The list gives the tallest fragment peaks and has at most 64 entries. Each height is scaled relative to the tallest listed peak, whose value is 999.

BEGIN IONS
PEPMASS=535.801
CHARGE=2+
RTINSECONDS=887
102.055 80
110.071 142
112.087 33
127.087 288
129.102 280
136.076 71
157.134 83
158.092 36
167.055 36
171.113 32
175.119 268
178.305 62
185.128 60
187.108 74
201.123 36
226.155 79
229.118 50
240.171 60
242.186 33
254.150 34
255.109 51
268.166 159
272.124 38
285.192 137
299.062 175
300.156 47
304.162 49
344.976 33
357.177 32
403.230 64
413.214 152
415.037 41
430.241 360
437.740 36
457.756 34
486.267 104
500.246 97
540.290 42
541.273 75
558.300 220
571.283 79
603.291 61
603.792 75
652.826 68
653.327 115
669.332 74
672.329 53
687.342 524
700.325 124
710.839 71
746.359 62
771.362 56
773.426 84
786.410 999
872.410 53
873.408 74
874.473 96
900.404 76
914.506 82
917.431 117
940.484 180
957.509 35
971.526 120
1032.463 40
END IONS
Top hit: IK[Carbamyl]VEQPASR
Confidence: 0.75
Competing matches: [Carbamyl]-IKVEQPASR, probability 0.10
Source protein: Basement membrane-specific heparan sulfate proteoglycan core protein-like (O3P69_003489, A0AAW0UHW4) | Location: 2255-2263 | Species: Scylla paramamosain
Identified fragments for the first candidate: 102.06 immonium E | 112.09 immonium R-NH3 | 158.09 y1-NH3 | 175.12 y1 | 201.12 int VE-CO | 229.12 int VE | 268.17 b2-NH3 | 285.19 b2 | 357.18 int VEQ | 413.21 y4-NH3 | 430.24 y4 | 540.29 y5-H2O | 541.27 y5-NH3 | 558.30 y5 | 669.33 y6-H2O | 687.34 y6 | 786.41 y7 | 940.48 y8-NH3 | 957.51 y8

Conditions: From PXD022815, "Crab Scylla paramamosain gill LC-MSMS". Sampled organism(s): Scylla paramamosain. Protein cleavage by trypsin. Instrument = Orbitrap Fusion Lumos; fragmentation = HCD.